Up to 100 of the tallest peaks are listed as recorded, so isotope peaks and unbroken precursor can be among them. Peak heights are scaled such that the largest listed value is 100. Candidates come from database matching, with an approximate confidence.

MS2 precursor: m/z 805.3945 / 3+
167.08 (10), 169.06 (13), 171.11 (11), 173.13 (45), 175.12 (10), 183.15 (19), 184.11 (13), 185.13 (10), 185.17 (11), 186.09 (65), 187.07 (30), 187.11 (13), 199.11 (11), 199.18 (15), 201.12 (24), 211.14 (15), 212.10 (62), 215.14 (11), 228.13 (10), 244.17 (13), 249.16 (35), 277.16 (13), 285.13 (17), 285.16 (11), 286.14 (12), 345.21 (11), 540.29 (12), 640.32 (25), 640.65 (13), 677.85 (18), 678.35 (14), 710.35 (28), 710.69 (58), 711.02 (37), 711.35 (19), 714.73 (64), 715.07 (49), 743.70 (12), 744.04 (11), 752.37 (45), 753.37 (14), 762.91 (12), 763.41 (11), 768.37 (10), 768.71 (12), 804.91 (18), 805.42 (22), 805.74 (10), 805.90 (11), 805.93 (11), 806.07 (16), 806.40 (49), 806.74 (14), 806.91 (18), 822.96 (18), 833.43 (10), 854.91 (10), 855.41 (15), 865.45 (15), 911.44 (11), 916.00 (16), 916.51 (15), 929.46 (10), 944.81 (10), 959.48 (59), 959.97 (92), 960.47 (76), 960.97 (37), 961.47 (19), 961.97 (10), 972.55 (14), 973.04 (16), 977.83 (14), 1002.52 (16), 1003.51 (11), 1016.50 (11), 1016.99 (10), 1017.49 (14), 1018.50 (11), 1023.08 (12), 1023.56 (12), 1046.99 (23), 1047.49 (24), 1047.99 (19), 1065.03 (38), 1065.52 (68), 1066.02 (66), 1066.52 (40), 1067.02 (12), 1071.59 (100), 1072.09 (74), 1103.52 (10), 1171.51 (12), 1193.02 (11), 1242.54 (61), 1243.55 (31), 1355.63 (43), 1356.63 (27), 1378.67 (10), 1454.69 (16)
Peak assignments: 169.06: b2-NH3, 186.09: b2, 285.16: b3, 540.29: y4, 743.70: y19^3, 744.04: y19^3 13C, 752.37: y6, 753.37: y6 13C, 854.91: y14^2, 855.41: y14^2 13C, 865.45: y7, 911.44: y15^2, 959.97: y16^2, 960.47: y16^2 13C, 960.97: y16^2 13C2, 961.47: y16^2 13C3, 1002.52: y8, 1003.51: y8 13C, 1065.52: y18^2, 1066.02: y18^2 13C, 1066.52: y18^2 13C2, 1067.02: y18^2 13C3
Best candidate: GQVPNPIQ[Deamidated]DFSEVHLPDYVMK [0.45]; or GQVPNPIQDFSEVHLPDYVMK at M+1 [0.30]; or GQVPN[Deamidated]PIQDFSEVHLPDYVMK [0.15]
From protein: ATP-dependent RNA helicase p62 (Rm62, P19109) | Residues: 274-294 | Measured neutral mass: 2413.162 Da

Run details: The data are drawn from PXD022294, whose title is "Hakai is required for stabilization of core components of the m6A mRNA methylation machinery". Sample species: Drosophila melanogaster. Recorded for this sample: strain: S2R+; material: cells; silac mix: Hakai knockdown (heavy) vs lacZ control knockdown (light), forward. The proteins had been digested by trypsin. For these measurements the instrument was Q Exactive Plus and fragmentation was done by HCD.